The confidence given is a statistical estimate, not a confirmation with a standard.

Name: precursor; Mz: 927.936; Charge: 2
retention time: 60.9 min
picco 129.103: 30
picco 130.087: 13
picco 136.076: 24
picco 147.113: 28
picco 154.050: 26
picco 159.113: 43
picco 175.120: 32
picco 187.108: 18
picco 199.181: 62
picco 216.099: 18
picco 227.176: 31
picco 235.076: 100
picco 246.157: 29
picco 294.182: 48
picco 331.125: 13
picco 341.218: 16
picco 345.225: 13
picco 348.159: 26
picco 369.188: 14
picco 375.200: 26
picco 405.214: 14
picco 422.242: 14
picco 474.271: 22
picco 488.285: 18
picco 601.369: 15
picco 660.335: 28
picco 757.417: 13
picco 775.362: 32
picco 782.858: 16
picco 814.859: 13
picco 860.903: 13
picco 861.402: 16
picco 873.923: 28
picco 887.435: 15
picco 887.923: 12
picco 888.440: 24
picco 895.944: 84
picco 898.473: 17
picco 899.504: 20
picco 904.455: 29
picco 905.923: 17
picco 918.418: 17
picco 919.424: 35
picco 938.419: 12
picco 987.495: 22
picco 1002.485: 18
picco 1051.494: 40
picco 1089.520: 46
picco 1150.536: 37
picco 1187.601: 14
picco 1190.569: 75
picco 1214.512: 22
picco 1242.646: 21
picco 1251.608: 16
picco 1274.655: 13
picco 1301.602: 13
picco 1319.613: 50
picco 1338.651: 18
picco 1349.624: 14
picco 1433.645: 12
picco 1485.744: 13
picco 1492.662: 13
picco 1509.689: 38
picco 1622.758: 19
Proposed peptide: SVGGDTSTVM[Oxidation]C[Propionamide]ELLEAR (confidence 75%)
Peaks accounted for:
  175.120 y1
  246.157 y2
  375.200 y3
  488.285 y4
  601.369 y5
  904.455 y7
  1051.494 y8
  1251.608 y10
  1338.651 y11
  187.108 b2
  887.435 y7-NH3
  987.495 y8-CH4SO
  159.113 a2
  919.424 precursor-NH3 2+
  331.125 internal-GGDT
  348.159 internal-TVM[Oxidation]

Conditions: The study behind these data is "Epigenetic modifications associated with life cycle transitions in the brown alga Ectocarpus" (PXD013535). The sample was sourced from Ectocarpus siliculosus. Histones acid-extracted from isolated nuclei, TCA-precipitated, separated on 14% SDS-PAGE; bands excised and digested with trypsin/LysC (or chymotrypsin, ArgC, elastase); nanoLC-MS/MS on Q Exactive HF-X or TripleTOF 6600, Mascot search. Sample details: strain: Ec32; material: histones from isolated nuclei; extract: acid-extracted histones, SDS-PAGE gel band, protease digest. The peptides result from digestion with trypsin. MS2 spectra: HCD, acquired on Q Exactive HF-X.